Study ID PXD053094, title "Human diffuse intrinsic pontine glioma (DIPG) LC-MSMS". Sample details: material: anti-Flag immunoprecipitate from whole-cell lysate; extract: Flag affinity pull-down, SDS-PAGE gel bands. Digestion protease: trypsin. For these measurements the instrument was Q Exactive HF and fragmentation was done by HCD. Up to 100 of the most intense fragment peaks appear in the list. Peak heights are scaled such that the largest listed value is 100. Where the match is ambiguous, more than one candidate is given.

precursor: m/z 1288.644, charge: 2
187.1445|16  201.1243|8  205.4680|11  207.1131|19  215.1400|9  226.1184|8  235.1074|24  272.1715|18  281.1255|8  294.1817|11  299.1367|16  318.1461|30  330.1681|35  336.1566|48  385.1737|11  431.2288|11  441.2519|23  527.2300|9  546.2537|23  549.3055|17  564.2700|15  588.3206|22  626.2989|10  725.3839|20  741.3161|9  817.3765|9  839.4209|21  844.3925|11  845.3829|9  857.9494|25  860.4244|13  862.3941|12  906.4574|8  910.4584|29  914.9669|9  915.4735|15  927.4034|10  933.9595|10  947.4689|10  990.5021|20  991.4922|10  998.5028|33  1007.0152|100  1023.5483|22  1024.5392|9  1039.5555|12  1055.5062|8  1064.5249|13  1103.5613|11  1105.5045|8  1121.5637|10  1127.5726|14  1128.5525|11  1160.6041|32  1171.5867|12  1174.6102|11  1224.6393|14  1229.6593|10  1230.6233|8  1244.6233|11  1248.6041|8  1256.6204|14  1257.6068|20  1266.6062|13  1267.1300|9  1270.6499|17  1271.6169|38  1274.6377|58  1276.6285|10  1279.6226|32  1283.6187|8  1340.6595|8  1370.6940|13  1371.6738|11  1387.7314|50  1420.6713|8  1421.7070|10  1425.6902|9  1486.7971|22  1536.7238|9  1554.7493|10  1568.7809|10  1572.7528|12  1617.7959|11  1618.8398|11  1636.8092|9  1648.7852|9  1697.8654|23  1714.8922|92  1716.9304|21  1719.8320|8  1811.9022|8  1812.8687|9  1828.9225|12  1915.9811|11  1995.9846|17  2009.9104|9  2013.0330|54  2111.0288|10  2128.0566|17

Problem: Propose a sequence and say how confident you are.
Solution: AYTIDPSNPMVLNHLANHFFFK
Confidence in the match: 0.99

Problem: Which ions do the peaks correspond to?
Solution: 187.1445 int. TI-CO; 207.1131 a2; 215.1400 int. TI; 235.1074 b2; 281.1255 int. PSN-H2O; 294.1817 y2; 299.1367 int. PSN; 318.1461 b3-H2O; 330.1681 int. TID; 336.1566 b3; 431.2288 b4-H2O; 441.2519 y3; 527.2300 int. PSNPM; 546.2537 b5-H2O; 564.2700 b5; 588.3206 y4; 626.2989 int. PSNPMV; 725.3839 y5; 839.4209 y6; 844.3925 b8-H2O; 845.3829 b8-NH3; 857.9494 y14++; 860.4244 b16-H2O++; 862.3941 b8; 906.4574 y15-NH3++; 910.4584 y7; 914.9669 y15++; 915.4735 y15++ iso1; 998.5028 y17-NH3++; 1007.0152 y17++; 1023.5483 y8; 1055.5062 y18-H2O++; 1064.5249 y18++; 1160.6041 y9; 1171.5867 y20++; 1244.6233 y21-NH3++; 1257.6068 y10-NH3; 1274.6377 y10; 1279.6226 precursor-H2O++; 1370.6940 y11-NH3; 1387.7314 y11; 1486.7971 y12; 1536.7238 b14-NH3; 1697.8654 y14-NH3; 1714.8922 y14; 1719.8320 b16-H2O; 1811.9022 y15-NH3; 1828.9225 y15; 1915.9811 y16; 1995.9846 y17-NH3; 2013.0330 y17; 2111.0288 y18-NH3; 2128.0566 y18

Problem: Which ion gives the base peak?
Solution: The peak at m/z 1007.0152 belongs to y17++, i.e. the last 17 residues (PSNPMVLNHLANHFFFK), charge 2+.

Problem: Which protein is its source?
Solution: RNA polymerase-associated protein CTR9 homolog (CTR9, Q6PD62), residues 261 to 282.

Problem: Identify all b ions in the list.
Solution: b2, b3, b5 and b8.